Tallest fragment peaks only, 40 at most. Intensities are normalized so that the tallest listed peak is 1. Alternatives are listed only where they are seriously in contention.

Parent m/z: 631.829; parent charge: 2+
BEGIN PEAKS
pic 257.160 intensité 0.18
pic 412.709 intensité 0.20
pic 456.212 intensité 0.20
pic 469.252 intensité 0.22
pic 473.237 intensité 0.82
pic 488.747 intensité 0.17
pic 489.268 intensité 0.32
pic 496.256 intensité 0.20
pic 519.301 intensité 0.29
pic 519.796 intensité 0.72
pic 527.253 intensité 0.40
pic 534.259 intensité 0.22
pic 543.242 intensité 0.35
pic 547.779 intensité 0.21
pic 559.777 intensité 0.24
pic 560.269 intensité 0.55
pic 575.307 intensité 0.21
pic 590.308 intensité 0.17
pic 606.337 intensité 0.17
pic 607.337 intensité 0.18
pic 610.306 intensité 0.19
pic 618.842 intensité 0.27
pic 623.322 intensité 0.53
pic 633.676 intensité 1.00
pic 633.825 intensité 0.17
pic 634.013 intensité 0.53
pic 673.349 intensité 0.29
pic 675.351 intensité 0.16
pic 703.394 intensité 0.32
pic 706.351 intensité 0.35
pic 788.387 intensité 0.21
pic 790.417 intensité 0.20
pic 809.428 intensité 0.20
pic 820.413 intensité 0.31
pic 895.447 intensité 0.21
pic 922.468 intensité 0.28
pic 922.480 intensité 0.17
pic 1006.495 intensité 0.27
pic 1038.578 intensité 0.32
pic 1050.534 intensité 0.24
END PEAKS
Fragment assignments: [(257.160, "b2"), (456.212, "y4-NH3"), (473.237, "y4"), (543.242, "y5-NH3"), (560.269, "y5"), (590.308, "b4"), (623.322, "parent-NH3++"), (673.349, "y6"), (703.394, "b5"), (790.417, "b6"), (820.413, "y7"), (1006.495, "y8")]
Candidate: KQWFLSPDNK, 98%
Modified residues: none
Molecular formula: C59H87N15O16
Calculated monoisotopic mass: 1261.6455 Da
Matched intensity: 34%
Cleavages seen: 5 of 9
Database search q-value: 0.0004

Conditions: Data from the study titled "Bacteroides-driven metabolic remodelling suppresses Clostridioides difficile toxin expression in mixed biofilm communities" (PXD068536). The biological source of the sample is Phocaeicola dorei CL02T00C15. Conditions of this sample: strain: CL02T00C15; medium: SAB+ broth. Protease for the digest: trypsin. Acquired on timsTOF Pro.